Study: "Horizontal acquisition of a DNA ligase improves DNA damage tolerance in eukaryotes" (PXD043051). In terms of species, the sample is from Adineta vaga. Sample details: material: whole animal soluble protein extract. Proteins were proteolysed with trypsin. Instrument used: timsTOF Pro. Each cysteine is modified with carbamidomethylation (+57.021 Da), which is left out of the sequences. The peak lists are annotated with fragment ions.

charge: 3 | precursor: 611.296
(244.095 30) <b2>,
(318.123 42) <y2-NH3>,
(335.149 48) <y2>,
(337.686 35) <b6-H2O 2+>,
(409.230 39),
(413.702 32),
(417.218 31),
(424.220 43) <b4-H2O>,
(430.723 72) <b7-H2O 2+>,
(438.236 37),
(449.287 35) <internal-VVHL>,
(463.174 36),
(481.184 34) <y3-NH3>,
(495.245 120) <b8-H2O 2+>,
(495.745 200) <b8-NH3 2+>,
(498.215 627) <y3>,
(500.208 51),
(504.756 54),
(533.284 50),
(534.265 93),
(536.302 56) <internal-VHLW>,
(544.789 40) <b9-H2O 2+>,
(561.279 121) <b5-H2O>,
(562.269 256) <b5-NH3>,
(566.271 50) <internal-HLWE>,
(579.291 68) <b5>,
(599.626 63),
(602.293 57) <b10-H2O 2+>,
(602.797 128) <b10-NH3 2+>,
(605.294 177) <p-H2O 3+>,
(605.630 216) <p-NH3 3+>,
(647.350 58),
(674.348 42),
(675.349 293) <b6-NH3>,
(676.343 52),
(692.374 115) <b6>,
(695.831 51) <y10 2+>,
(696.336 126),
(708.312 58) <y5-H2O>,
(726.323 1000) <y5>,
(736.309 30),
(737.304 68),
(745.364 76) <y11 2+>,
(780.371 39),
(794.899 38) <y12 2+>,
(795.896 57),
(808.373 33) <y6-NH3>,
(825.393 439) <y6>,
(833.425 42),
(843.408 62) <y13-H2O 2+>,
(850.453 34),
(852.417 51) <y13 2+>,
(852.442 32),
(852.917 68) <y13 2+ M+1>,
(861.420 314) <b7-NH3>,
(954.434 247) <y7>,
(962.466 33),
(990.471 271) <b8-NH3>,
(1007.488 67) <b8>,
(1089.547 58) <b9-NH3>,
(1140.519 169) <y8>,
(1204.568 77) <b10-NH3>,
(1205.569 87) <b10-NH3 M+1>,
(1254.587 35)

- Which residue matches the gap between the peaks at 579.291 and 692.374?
  Gap 113.083: leucine or isoleucine (L/I), residue mass 113.084.

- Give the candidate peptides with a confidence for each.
  QDVVHLWEVDIYCR [0.99]

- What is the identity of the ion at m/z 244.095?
  The ion b2 accounts for m/z 244.095: the first 2 residues (QD), charge 1+.